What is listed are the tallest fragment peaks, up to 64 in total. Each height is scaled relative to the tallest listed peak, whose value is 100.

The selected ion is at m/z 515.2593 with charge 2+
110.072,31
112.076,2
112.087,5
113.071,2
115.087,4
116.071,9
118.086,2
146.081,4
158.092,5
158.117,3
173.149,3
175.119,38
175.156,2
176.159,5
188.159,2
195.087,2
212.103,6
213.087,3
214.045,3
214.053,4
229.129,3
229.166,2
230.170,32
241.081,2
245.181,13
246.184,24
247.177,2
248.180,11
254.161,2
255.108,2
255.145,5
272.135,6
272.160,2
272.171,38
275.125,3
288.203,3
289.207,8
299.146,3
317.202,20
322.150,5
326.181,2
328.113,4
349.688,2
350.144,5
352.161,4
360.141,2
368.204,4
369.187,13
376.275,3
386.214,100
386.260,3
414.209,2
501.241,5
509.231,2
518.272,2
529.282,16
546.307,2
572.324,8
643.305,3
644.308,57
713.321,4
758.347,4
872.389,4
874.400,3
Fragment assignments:
imm(R-NH3)	112.087
y1-NH3	158.092
y1	175.119
internal-PN	212.103
internal-PD	213.087
tag ion	230.170
y2-NH3	272.135
a1	289.207
b1	317.202
internal-PDD	328.113
y3-H2O	368.204
y3-NH3	369.187
y3	386.214
a2	386.260
y4	501.241
b3	529.282
b4	644.308
y6	713.321
Possible peptides: {"[TMT6plex]-SPDDPNR": 0.95}
Precursor error: -4.8 ppm
Explained intensity: 57%
Backbone bonds with an ion: 4 of 6
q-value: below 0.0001
Precursor neutral mass: 1028.504 Da
Order not fixed by the main ion series: P2-D3, P5-N6

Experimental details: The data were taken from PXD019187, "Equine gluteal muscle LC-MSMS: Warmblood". The sample comes from Equus caballus. Proteins were digested with trypsin. The peptides were measured on Q Exactive HF.